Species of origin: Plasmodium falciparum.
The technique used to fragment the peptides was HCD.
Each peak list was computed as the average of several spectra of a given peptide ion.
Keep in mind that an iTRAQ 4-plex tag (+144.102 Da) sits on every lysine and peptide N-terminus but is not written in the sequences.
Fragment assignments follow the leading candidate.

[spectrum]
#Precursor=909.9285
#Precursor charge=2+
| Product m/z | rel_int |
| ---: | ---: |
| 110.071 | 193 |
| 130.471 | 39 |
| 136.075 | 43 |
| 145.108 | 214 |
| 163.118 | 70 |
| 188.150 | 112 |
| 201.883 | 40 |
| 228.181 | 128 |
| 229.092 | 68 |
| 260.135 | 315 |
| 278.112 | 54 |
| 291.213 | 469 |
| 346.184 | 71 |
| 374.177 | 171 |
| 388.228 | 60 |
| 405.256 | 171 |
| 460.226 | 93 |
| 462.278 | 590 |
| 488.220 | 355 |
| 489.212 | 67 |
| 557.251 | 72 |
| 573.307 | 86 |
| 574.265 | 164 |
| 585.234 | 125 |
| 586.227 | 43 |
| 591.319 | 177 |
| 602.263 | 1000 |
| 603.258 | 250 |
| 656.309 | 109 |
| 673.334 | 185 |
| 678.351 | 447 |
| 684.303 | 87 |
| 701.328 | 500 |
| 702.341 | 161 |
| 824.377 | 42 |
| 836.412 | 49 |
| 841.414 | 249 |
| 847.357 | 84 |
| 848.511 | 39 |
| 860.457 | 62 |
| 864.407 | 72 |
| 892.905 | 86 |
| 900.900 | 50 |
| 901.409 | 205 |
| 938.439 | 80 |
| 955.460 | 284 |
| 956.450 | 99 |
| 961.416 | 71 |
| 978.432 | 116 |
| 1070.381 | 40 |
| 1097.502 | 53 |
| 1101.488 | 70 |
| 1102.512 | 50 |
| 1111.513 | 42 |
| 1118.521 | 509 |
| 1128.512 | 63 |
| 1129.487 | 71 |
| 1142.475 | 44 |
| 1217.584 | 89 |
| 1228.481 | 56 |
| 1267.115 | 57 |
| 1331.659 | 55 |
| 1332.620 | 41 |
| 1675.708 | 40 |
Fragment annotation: 291.213 is y1 +K | 405.256 is y2 +N | 462.278 is y3 +G | 591.319 is y4 +E | 678.351 is y5 +S | 841.414 is y6 +Y | 955.460 is y7 +N | 1118.521 is y8 +Y | 1217.584 is y9 +V | 260.135 is b1 +D | 374.177 is b2 +N | 488.220 is b3 +N | 602.263 is b4 +N | 701.328 is b5 +V | 978.432 is b7 +YN | 388.228 is y2-NH3 | 573.307 is y4-H2O | 1101.488 is y8-NH3 | 585.234 is b4-NH3 | 684.303 is b5-NH3 | 961.416 is b7-NH3 | 346.184 is a2 | 460.226 is a3 | 574.265 is a4 | 673.334 is a5 | 901.409 is prec-NH3(2+) | 229.092 is int. NN | 278.112 is int. YN | 136.075 is imm Y | 145.108 is tag ion | 586.227 is b4-NH3 iso1 | 603.258 is b4 iso1 | 702.341 is b5 iso1 | 956.450 is y7 iso1
Ranking:
  DNNNVYNYSEGNK (prob. 99%)
PTMs: only the fixed ones
Molecular formula: C71[13C]6H115N21[15N]2O28
Explained intensity: 79%
Bonds covered: 12 of 12
Residues whose order the peaks leave open: none